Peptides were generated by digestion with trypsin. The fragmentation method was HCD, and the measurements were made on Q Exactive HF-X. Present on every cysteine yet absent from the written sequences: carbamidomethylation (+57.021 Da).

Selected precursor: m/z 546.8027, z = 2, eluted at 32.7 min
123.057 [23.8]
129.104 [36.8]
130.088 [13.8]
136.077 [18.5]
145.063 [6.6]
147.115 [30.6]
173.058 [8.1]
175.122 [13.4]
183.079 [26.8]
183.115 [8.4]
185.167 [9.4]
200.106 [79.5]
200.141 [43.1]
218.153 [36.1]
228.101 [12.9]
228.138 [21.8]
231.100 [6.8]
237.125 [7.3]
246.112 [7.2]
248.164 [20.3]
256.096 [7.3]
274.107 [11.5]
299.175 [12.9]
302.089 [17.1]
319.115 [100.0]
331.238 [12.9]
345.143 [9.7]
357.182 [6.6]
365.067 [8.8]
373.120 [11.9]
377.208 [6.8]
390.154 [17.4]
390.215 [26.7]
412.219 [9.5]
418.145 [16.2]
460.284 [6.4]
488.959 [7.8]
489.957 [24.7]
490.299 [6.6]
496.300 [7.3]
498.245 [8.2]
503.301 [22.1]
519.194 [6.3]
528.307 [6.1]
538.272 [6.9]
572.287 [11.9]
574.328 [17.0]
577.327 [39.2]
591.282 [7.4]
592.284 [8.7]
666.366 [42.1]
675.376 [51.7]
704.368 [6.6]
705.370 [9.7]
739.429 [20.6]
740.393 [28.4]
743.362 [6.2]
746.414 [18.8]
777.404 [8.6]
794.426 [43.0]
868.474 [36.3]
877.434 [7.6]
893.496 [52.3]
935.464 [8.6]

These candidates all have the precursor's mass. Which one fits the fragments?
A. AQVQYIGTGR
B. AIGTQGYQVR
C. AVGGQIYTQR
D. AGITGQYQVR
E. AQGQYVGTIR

Select A (AQVQYIGTGR). Per candidate, the matched b and y ions number 8 for A, 1 for B, 2 for C, 1 for D and 3 for E.

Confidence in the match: 99%
Explained peaks:
- b2, 200.106
- y8, 893.496
- y7, 794.426
- y6, 666.366
- b2-17, 183.079
- y4, 390.215
- y5, 503.301
- imm Y, 136.077
- y1, 175.122
- b3, 299.175
- b5-18, 572.287
- y7-17, 777.404